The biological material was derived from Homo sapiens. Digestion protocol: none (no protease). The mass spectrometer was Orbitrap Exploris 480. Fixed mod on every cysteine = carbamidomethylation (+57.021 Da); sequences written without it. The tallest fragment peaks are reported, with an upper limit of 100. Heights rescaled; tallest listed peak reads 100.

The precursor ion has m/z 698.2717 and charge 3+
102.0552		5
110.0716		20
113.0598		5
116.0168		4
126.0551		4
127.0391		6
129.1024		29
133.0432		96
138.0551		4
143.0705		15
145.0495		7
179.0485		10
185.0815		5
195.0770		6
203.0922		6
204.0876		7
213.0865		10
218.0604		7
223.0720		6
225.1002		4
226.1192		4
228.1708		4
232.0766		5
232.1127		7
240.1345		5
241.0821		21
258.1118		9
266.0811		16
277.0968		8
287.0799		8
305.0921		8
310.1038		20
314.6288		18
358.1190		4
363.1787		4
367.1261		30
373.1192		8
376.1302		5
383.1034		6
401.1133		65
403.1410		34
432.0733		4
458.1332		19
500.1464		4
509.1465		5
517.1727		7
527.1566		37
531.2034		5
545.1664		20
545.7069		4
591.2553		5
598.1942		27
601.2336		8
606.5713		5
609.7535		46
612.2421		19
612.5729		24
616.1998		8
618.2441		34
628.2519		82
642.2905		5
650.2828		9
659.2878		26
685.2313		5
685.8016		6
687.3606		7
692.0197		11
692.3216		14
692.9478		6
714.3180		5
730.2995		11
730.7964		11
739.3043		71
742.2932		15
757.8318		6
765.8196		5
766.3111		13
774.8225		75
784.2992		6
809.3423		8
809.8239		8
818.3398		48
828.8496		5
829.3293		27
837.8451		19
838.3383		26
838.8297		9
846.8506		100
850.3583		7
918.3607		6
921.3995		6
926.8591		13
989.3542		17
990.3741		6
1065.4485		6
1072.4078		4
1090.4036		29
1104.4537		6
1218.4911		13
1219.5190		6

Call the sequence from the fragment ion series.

Precursor record: m/z 698.2717 | charge 3+ | neutral mass 2091.793 Da.

y series from the C-terminal end, starting value H2O + H+ (19.018):
y1 179.0485: +160.0307 = C(+57.02)
y2 266.0811: +87.0326 = S
y3 403.1410: +137.0599 = H
y4 531.2034: +128.0624 = Q
y5 628.2519: +97.0485 = P
y6 742.2932: +114.0413 = N
y7 829.3293: +87.0361 = S
y8 989.3542: +160.0249 = C(+57.02)
y9 1090.4036: +101.0494 = T
y10 1218.4911: +128.0875 = K
From the final y ion to the full peptide (MH+): 874.31 = a gap, left open

b-ion series, N-terminus onward, starting at 1.007 (a proton):
b 241.0821: +240.0748 = a gap, left open
b 401.1133: +160.0312 = C(+57.02)
b 458.1332: +57.0199 = G
b 545.1664: +87.0332 = S
b 616.1998: +71.0334 = A
b 1104.4537: +488.2539 = a gap, left open

The complement of y 1218.4911 lies 259.12 from b 616.1998: a gap (could be C(+57.02) + V, or K + M, or M + Q, in either order)

Reading, N- to C-terminus: <240.0748>CGSA<259.12>KTCSNPQHSC (unresolved stretches are given as masses).

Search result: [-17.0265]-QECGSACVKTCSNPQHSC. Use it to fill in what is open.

[-17.0265]-QE accounts for the 240.0748 gap (calc. 240.075).
C[+57.0215]V accounts for the 259.12 gap (calc. 259.099).
Calculated mass 2091.787 Da; observed 2091.793 Da.

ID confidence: confident
Fragment annotation: y1 = 179.0485, y2 = 266.0811, y3 = 403.1410, y4 = 531.2034, y5 = 628.2519, y5++ = 314.6288, y6 = 742.2932, y7 = 829.3293, y8 = 989.3542, y9 = 1090.4036, y9++ = 545.7069, y10 = 1218.4911, y10++ = 609.7535, y11++ = 659.2878, y12++ = 739.3043, y13++ = 774.8225, y14++ = 818.3398, y15++ = 846.8506, y16++ = 926.8591, y16+++ = 618.2441, b2 = 241.0821, b3 = 401.1133, b4 = 458.1332, b5 = 545.1664, b6 = 616.1998, b10 = 1104.4537, y10-NH3++ = 601.2336, y11-H2O++ = 650.2828, y12-H2O++ = 730.2995, y12-NH3++ = 730.7964, y13-H2O++ = 765.8196, y13-NH3++ = 766.3111, y14-NH3++ = 809.8239, y15-H2O++ = 837.8451, y15-NH3++ = 838.3383, y16-NH3++ = 918.3607, b2-H2O = 223.0720, b3-H2O = 383.1034, b5-H2O = 527.1566, b6-H2O = 598.1942, a2 = 213.0865, a3 = 373.1192, a5 = 517.1727, internal CG = 218.0604, internal HS = 225.1002, internal PQ = 226.1192, internal VK = 228.1708, internal AC = 232.0766, internal CGS-H2O = 287.0799, internal CGS = 305.0921, internal PQH = 363.1787, internal CGSA = 376.1302, imm. E = 102.0552, imm. H = 110.0716, imm. C(cam) = 133.0432